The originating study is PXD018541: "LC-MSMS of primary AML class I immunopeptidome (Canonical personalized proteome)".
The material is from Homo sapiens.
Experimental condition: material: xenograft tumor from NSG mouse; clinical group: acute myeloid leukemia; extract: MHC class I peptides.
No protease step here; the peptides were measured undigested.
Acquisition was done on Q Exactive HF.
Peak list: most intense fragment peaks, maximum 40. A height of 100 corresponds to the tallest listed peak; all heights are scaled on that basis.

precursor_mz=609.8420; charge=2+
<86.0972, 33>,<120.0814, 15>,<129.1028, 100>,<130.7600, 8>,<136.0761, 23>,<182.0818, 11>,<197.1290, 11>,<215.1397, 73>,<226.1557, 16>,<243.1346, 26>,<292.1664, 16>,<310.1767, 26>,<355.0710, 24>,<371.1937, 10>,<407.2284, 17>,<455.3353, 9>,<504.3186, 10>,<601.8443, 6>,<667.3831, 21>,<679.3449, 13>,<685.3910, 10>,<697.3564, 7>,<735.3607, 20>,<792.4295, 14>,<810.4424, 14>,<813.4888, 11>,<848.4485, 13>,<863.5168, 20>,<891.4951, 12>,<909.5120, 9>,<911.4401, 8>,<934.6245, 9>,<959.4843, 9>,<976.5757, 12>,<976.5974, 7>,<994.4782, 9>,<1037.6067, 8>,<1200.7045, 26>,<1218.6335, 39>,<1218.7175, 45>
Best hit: EIYKYIVKY (0.99)
Mods: none
Formula: C61H91N11O15
Theoretical neutral mass: 1217.6696 Da
Matched intensity: 41%
Cleavages seen: 7 of 8
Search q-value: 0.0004
Protein: Plexin-C1 (PLXNC1, O60486)
Neutral mass: 1217.669 Da
Residues the ladder does not order: E1-I2
Ion assignments:
y1: 182.0818
y2: 310.1767
y5: 685.3910
y6: 813.4888
b2: 243.1346
b5: 697.3564
b6: 810.4424
b7: 909.5120
b8: 1037.6067
y2-H2O: 292.1664
y4-H2O: 504.3186
b5-H2O: 679.3449
b6-H2O: 792.4295
b7-H2O: 891.4951
a2: 215.1397
imm(L/I): 86.0972
imm(Y): 136.0761